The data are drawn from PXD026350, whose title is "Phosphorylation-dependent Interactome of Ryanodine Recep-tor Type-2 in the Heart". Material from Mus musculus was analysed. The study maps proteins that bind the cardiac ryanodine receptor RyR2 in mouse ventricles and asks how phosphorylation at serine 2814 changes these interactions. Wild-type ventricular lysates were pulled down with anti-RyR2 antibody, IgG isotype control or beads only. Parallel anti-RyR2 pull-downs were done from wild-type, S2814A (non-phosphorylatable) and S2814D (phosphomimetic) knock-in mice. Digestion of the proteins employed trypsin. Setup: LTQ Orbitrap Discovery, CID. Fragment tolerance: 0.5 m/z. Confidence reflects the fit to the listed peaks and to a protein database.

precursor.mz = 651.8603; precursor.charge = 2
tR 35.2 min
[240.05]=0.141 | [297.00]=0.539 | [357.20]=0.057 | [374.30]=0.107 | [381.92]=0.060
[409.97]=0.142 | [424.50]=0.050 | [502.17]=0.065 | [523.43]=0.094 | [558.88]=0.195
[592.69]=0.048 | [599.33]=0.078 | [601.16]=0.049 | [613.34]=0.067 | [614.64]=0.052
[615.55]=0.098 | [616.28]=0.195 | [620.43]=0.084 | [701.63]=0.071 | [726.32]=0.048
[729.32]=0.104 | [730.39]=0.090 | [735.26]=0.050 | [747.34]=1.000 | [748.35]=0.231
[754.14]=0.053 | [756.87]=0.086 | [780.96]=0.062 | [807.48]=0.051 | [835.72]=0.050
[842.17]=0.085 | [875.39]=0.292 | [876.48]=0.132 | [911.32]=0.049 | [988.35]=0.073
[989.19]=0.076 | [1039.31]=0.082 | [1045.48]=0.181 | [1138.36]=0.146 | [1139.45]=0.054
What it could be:
- (cam)-EAGLKPFEQVK - 70%
- E(cam)AGLKPFEQVK - 20%
Fragment ions (top candidate):
b2-18 240.05
b3-18 297.00
y3-17 357.20
y3 or y6^2+ 374.30
b4-18 409.97
y9^2+ 523.43
y10^2+ 558.88
y6-18 729.32
y6 747.34
y6 isotope 748.35
y7 875.39
y7 isotope 876.48
b8-18 911.32
y8 988.35
y9 1045.48